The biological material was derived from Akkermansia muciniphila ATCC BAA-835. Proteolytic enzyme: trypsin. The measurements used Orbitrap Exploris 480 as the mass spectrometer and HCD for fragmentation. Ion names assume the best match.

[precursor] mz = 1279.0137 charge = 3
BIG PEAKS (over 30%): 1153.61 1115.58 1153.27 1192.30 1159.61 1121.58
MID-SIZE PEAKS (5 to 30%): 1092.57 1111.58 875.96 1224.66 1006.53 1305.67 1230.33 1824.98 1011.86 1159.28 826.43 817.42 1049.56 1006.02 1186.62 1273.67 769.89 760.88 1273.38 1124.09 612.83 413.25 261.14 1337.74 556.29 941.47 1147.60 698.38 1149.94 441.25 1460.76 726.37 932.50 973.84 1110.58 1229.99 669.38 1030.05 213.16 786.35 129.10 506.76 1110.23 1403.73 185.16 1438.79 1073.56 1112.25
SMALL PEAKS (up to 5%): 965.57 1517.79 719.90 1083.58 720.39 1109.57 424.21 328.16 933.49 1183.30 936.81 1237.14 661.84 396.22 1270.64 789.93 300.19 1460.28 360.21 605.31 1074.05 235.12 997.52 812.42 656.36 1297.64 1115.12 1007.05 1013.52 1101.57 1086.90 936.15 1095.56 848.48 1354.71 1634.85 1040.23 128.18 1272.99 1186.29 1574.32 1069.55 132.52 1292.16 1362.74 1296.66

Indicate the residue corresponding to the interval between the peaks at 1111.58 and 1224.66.
Delta = 113.08; match: leucine or isoleucine (L/I) (residue mass 113.08).

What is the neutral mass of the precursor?
From (m/z − 1.00728) × 3 we get 3834.019 Da.

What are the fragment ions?
261.14 (y2) | 360.21 (y3) | 1006.02 (y18^2+) | 1362.74 (y25^2+) | 328.16 (b4) | 441.25 (b5) | 698.38 (b7) | 826.43 (b8) | 941.47 (b9) | 506.76 (b10^2+) | 1111.58 (b11) | 556.29 (b11^2+) | 1224.66 (b12) | 612.83 (b12^2+) | 1337.74 (b13) | 669.38 (b13^2+) | 1438.79 (b14) | 719.90 (b14^2+) | 1824.98 (b18) | 1030.05 (b20^2+) | 1073.56 (b21^2+) | 1124.09 (b22^2+) | 1237.14 (b24^2+) | 1305.67 (b25^2+) | 1403.73 (b27^2+) | 1460.28 (b28^2+) | 997.52 (y18-17^2+) | 789.93 (b16-18^2+) | 1115.58 (b22-17^2+) | 1296.66 (b25-18^2+) | 129.10 (a2) | 413.25 (a5) | 1083.58 (a11) | 1272.99 (prec-18^3+) | 300.19 (internal-SIV) | 1006.53 (y18^2+ M+1)

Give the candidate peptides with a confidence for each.
GVNGLKEQDAVIITGTIDPHSTPEHPVLNIESIVIE (99%)

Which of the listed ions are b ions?
b4, b5, b7, b8, b9, b10, b11, b12, b13, b14, b18, b20, b21, b22, b24, b25, b27 and b28.

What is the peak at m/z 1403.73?
The ion b27^2+ accounts for m/z 1403.73: the first 27 residues (GVNGLKEQDAVIITGTIDPHSTPEHPV), charge 2+.

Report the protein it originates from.
Uncharacterized protein (Amuc_1569, B2ULK3), residues 138 to 173.

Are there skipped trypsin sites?
No cut occurred after K6, so the count is 1.